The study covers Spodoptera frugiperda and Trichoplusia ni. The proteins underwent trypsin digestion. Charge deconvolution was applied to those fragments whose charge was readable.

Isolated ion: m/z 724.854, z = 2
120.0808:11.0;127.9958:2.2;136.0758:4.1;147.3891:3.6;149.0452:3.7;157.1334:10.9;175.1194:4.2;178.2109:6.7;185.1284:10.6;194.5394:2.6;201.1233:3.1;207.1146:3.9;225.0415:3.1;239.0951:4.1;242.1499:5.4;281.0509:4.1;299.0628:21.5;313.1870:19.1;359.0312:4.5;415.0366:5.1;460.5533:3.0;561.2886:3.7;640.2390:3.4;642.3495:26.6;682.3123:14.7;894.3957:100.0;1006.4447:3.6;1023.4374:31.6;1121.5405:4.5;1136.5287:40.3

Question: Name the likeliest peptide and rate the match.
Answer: {"ALQLEPDNETYR": "99%"}

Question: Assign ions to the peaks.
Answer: y1 = 175.1194, y5 = 682.3123, y7 = 894.3957, y8 = 1023.4374, y9 = 1136.5287, b2 = 185.1284, b3 = 313.1870, a2 = 157.1334, LQ internal = 242.1499, immonium Y = 136.0758

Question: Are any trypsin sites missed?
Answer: No site was missed.